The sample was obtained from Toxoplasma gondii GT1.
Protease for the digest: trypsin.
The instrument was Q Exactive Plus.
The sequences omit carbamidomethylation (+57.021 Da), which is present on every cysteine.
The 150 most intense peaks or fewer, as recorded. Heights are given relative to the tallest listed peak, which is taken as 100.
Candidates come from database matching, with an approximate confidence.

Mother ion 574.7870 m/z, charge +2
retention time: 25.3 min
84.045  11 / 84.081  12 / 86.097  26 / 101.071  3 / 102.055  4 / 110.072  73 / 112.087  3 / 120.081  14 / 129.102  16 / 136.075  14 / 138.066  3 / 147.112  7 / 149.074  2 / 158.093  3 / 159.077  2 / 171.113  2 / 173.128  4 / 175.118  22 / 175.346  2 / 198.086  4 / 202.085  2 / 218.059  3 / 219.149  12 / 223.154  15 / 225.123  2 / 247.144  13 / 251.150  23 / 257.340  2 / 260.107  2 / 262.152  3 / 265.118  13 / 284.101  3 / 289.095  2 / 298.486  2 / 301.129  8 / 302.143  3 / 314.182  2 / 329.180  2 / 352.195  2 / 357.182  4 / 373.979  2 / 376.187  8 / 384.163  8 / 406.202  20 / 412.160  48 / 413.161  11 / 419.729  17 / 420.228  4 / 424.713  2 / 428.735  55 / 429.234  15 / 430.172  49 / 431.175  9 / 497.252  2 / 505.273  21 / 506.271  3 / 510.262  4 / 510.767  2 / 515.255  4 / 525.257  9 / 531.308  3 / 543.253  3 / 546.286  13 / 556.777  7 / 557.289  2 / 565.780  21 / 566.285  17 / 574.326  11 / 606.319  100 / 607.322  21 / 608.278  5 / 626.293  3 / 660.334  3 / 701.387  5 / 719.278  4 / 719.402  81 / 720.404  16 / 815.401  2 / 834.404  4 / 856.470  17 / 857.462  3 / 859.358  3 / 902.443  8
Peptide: EYHLTVSSGR [high]
Modified residues: none; Calculated mass: 1147.5622 Da; Precursor mass error: -2.4 ppm; Matched intensity: 77%; Backbone bonds with an ion: 7 of 9; Organism: Toxoplasma gondii; Order not fixed by the main ion series: S7-G9
Explained peaks: 84.045 (imm(E-H2O)) | 86.097 (imm(L/I)) | 102.055 (a1) | 110.072 (imm(H)) | 112.087 (imm(R-NH3)) | 136.075 (imm(Y)) | 158.093 (y1-NH3) | 175.118 (y1) | 223.154 (internal HL-CO) | 251.150 (internal HL) | 265.118 (a2) | 301.129 (internal YH) | 302.143 (y3-NH3) | 352.195 (internal HLT) | 406.202 (y4) | 412.160 (b3-H2O) | 413.161 (b3-H2O isotope) | 419.729 (y8-H2O 2+) | 420.228 (y8-H2O 2+ isotope) | 428.735 (y8 2+) | 429.234 (y8 2+ isotope) | 430.172 (b3) | 431.175 (b3 isotope) | 505.273 (y5) | 506.271 (y5 isotope) | 510.262 (y9 2+) | 510.767 (y9 2+ isotope) | 543.253 (b4) | 565.780 (p-H2O 2+) | 566.285 (p-H2O 2+ isotope) | 606.319 (y6) | 607.322 (y6 isotope) | 626.293 (b5-H2O) | 701.387 (y7-H2O) | 719.402 (y7) | 720.404 (y7 isotope) | 856.470 (y8)